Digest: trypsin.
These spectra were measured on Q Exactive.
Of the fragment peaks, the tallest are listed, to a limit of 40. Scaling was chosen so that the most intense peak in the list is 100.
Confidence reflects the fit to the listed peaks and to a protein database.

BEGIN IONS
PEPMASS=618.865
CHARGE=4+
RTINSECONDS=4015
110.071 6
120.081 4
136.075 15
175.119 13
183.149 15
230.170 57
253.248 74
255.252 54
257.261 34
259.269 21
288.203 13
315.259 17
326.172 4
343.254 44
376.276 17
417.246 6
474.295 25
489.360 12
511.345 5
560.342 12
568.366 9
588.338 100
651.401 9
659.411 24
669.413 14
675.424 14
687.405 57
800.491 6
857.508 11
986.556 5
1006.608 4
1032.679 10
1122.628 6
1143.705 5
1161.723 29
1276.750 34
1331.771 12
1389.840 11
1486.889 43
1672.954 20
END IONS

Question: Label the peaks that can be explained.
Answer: whole tag at 230.170 | a1 at 315.259 | PID internal at 326.172 | b1 at 343.254 | y1 at 376.276 | b2 at 474.295 | y2 at 489.360 | a3 at 560.342 | b3 at 588.338 | a4 at 659.411 | y4 at 675.424 | b4 at 687.405 | b5 at 800.491 | b6 at 857.508 | b7 at 986.556 | y5 at 1032.679 | y6-H2O at 1143.705 | y6 at 1161.723 | y7 at 1276.750 | y8 at 1389.840 | y9 at 1486.889 | y11 at 1672.954

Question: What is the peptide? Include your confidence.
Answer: (+229.16)-IMNVIGEPIDEK(+229.16)GELK(+229.16)
Confidence in the match: 0.99

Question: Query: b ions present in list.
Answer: b1, b2, b3, b4, b5, b6 and b7.

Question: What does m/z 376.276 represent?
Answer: Ion: y1. m/z: 376.276. Corresponds to the last residue (K), charge 1+.

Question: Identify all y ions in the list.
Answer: y1, y2, y4, y5, y6, y7, y8, y9 and y11.

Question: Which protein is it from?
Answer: ATP synthase subunit beta (KIW84_065960, A0A9D4WEE2, Pisum sativum), residues 183 to 198.